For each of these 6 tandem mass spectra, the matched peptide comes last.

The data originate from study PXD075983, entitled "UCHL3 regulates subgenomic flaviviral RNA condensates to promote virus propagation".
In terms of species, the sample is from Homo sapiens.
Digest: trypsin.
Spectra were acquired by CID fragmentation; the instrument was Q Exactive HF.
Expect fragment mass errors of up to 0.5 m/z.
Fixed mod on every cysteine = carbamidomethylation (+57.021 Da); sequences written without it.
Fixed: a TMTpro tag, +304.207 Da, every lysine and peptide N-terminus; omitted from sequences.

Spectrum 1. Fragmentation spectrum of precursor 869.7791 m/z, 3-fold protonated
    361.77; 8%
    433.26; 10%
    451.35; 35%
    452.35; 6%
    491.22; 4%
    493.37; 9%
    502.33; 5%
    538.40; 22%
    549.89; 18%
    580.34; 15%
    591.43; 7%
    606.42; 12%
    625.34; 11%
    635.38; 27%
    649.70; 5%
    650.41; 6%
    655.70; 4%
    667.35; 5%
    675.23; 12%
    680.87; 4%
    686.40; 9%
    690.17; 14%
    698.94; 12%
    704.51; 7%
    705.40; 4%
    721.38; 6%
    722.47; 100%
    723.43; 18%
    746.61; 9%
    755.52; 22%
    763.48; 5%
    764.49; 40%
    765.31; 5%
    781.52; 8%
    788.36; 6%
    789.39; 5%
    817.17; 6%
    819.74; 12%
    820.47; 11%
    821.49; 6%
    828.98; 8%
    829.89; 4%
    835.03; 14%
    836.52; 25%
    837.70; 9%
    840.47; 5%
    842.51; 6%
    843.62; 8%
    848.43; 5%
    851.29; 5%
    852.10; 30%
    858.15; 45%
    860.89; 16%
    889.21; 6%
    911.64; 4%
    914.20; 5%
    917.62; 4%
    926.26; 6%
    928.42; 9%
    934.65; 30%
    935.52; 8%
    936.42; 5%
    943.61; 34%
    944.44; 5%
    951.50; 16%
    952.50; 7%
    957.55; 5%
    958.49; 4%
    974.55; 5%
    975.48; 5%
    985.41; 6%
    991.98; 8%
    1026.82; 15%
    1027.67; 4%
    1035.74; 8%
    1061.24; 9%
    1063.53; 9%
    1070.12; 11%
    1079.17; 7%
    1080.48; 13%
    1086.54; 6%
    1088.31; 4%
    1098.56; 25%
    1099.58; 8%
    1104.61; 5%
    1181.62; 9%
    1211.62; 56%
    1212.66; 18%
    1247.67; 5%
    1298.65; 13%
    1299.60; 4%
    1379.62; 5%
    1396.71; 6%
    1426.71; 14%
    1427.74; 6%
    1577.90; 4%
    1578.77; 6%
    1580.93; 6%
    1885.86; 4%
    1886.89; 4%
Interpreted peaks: 451.35 is y1, 538.40 is y2, 625.34 is y3, 722.47 is y4, 361.77 is y4++, 836.52 is y5, 951.50 is y6, 1080.48 is y7, 1181.62 is y8, 591.43 is y8++, 1396.71 is y10, 698.94 is y10++, 840.47 is y13++, 914.20 is y14++, 433.26 is b1, 580.34 is b2, 667.35 is b3, 781.52 is b4, 928.42 is b5, 985.41 is b6, 493.37 is b6++, 1098.56 is b7, 549.89 is b7++, 1211.62 is b8, 606.42 is b8++, 1298.65 is b9, 1426.71 is b10, 764.49 is b11++, 828.98 is b12++, 1885.86 is b14, 943.61 is b14++, 991.98 is b15++, 704.51 is y4-H2O, 1063.53 is y7-NH3, 1379.62 is y10-NH3, 746.61 is y11-H2O++, 763.48 is b4-H2O, 934.65 is b14-H2O++, 1070.12 is b17-H2O++, 755.52 is y11++ or b11-H2O++, 452.35 is y1 M+1, 723.43 is y4 M+1, 837.70 is y5 M+1, 952.50 is y6 M+1, 1099.58 is b7 M+1, 1212.66 is b8 M+1, 1299.60 is b9 M+1, 1427.74 is b10 M+1, 1886.89 is b14 M+1
Leading candidate: QFSNM(ox)GLLSQTEDNPSSK [firm, 99%]
Formula: C98[13C]14H181N25[15N]4O39S
Precursor mass error: +0.4 ppm
Bond coverage: 17 of 17
Taxon: Homo sapiens

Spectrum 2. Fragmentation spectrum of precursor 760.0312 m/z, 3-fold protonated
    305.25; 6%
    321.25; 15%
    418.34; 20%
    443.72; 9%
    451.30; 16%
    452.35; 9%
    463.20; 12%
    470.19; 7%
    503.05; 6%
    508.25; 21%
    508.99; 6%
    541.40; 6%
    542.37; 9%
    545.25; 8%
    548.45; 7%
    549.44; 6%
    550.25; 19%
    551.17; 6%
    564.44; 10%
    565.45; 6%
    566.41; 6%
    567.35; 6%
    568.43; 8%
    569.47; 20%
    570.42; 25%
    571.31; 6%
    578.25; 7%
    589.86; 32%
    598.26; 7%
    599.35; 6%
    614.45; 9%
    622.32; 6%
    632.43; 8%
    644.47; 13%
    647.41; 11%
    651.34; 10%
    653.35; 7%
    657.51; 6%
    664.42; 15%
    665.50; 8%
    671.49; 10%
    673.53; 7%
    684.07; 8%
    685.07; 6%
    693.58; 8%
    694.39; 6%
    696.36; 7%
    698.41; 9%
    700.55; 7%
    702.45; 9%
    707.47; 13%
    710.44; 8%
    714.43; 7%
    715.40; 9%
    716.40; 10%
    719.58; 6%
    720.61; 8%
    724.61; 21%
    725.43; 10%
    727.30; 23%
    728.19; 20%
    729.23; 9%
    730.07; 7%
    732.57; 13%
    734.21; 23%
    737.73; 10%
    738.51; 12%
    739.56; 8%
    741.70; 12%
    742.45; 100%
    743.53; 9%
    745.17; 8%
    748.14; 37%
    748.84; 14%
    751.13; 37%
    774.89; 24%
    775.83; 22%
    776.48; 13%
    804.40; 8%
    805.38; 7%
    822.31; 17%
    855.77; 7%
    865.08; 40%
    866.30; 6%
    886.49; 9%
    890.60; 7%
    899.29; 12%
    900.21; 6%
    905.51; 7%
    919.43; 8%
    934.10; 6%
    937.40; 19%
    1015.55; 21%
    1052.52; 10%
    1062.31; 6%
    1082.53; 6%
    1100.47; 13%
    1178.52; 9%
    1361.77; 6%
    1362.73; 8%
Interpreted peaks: 463.20 is y4, 550.25 is y5, 651.34 is y6, 822.31 is y8, 937.40 is y9, 1100.47 is y10, 632.43 is y11++, 418.34 is b1, 644.47 is b3, 886.49 is b5, 1015.55 is b6, 1178.52 is b7, 589.86 is b7++, 671.49 is b8++, 865.08 is b12++, 1052.52 is b16++, 804.40 is y8-H2O, 919.43 is y9-H2O, 551.17 is y5 M+1
Leading candidate: LPEIEEYYDGNTSSNSR [firm, 99%]
Formula: C91[13C]7H149N23[15N]2O37
Precursor mass error: -0.2 ppm
Bond coverage: 11 of 16
Taxon: Homo sapiens

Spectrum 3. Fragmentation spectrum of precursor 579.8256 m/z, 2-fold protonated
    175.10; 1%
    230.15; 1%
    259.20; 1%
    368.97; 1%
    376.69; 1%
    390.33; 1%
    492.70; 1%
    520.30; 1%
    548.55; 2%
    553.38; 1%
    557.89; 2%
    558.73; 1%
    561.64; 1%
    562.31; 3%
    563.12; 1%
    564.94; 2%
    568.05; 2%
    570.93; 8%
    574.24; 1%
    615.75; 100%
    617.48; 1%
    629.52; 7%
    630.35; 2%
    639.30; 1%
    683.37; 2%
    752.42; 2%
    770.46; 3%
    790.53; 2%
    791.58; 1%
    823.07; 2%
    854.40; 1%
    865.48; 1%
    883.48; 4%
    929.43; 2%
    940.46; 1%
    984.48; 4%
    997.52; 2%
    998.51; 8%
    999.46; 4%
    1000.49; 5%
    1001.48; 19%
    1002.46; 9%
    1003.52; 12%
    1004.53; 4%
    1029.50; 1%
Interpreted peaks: 683.37 is b3, 770.46 is b4, 883.48 is b5, 984.48 is b6, 570.93 is p-H2O++
Leading candidate: SQYSLTR [good, 90%]
Formula: C44[13C]7H84N12[15N]2O16
Precursor mass error: +0.1 ppm
Bond coverage: 4 of 6
Taxon: Homo sapiens

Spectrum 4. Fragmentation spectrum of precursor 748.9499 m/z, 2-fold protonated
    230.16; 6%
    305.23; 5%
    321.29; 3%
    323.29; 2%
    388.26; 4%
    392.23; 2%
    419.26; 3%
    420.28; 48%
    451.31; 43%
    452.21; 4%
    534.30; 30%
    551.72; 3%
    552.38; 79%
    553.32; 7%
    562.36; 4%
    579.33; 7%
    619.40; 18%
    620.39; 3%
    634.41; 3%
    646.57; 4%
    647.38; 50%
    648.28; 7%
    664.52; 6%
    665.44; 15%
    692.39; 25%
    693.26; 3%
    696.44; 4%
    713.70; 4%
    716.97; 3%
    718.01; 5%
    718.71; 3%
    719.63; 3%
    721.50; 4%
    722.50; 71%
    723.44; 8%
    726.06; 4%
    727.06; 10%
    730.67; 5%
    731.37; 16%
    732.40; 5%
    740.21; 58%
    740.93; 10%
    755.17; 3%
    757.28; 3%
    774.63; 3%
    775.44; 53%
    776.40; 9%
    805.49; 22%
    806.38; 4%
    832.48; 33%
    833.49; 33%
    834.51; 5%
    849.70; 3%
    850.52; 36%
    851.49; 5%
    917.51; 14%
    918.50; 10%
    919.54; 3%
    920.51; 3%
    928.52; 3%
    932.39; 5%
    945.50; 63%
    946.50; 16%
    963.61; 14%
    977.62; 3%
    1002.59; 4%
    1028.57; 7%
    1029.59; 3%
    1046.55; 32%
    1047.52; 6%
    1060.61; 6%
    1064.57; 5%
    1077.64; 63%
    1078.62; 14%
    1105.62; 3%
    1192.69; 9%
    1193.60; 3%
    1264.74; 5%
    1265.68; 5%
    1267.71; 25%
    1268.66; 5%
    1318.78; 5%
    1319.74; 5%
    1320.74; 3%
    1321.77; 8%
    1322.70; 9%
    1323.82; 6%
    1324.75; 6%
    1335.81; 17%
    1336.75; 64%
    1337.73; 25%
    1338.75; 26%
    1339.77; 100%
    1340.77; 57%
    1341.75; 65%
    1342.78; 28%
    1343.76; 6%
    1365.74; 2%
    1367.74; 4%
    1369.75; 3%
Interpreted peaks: 451.31 is y1, 579.33 is y2, 805.49 is y4, 920.51 is y5, 977.62 is y6, 1105.62 is y7, 392.23 is b1, 918.50 is b6, 1046.55 is b7, 562.36 is y2-NH3, 1028.57 is b7-H2O, 692.39 is y3 or b4, 740.21 is p-H2O++, 740.93 is p-NH3++, 452.21 is y1 M+1, 806.38 is y4 M+1, 919.54 is b6 M+1, 1047.52 is b7 M+1
Leading candidate: SQGDILQK [good, 90%]; alternatively DNIQGITK [speculative, 5%]
Different peptides fit this precursor.
Formula: C53[13C]14H115N13[15N]4O20
Precursor mass error: -0.2 ppm
Bond coverage: 6 of 7
Taxon: Homo sapiens

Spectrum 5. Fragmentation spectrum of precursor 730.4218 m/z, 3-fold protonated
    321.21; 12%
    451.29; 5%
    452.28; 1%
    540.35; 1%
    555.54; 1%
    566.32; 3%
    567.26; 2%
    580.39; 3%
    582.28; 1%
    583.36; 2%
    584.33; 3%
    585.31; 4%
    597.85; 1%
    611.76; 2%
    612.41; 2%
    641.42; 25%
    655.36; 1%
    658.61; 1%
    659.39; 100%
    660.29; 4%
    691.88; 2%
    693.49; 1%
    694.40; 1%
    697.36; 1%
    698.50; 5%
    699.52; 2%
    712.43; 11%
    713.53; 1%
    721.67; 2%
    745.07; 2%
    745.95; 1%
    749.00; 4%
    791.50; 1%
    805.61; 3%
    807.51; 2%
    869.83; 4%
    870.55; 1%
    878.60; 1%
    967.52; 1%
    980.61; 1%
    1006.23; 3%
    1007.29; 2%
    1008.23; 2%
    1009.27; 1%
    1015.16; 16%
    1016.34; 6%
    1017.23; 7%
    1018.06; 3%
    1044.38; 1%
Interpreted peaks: 451.29 is y1, 580.39 is y2, 807.51 is y4, 691.88 is b6++, 749.00 is b7++, 805.61 is b8++, 452.28 is y1 M+1
Leading candidate: EKENLCNLEK [good, 90%]
Formula: C76[13C]21H164N18[15N]6O29S
Precursor mass error: +4.2 ppm
Bond coverage: 4 of 9
Taxon: Homo sapiens

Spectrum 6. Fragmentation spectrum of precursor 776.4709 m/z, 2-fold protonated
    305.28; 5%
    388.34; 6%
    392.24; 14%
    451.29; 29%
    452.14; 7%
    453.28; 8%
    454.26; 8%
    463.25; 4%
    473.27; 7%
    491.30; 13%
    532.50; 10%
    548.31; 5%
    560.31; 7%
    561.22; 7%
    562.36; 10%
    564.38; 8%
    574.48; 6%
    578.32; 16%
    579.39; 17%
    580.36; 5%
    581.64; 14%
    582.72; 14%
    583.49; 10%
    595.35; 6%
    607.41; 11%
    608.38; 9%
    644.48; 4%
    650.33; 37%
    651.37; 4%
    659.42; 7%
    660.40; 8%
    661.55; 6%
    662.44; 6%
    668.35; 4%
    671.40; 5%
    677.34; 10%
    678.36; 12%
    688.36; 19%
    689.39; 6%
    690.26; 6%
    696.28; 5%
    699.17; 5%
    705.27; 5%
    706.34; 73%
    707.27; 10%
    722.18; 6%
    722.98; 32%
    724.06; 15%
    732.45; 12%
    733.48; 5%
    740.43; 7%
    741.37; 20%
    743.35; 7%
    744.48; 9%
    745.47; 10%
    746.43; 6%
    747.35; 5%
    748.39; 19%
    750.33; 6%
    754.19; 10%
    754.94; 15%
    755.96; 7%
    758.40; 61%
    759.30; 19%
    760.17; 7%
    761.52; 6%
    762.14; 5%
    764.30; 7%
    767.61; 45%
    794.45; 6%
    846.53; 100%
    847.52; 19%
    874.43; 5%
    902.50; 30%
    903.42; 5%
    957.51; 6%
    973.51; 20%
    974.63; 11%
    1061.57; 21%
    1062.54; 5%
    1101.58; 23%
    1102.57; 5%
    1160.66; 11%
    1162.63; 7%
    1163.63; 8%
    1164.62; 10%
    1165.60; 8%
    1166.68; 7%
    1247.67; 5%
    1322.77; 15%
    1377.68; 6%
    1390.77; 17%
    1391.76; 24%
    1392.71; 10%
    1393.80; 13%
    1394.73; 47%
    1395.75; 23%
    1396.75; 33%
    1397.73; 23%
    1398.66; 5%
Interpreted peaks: 451.29 is y1, 579.39 is y2, 650.33 is y3, 846.53 is y5, 1061.57 is y7, 1160.66 is y8, 392.24 is b1, 491.30 is b2, 578.32 is b3, 706.34 is b4, 902.50 is b6, 973.51 is b7, 1101.58 is b8, 562.36 is y2-NH3, 732.45 is y4-NH3, 957.51 is y6-NH3, 473.27 is b2-H2O, 560.31 is b3-H2O, 688.36 is b4-H2O, 463.25 is a2, 678.36 is a4, 767.61 is p-H2O++, 452.14 is y1 M+1, 580.36 is y2 M+1, 651.37 is y3 M+1, 707.27 is b4 M+1, 733.48 is y4-NH3 M+1, 847.52 is y5 M+1, 903.42 is b6 M+1, 1062.54 is y7 M+1, 1102.57 is b8 M+1
Leading candidate: SVSQPVAQK [firm, 99%]
Formula: C56[13C]14H120N14[15N]4O20
Precursor mass error: -0.3 ppm
Bond coverage: 7 of 8
Taxon: Homo sapiens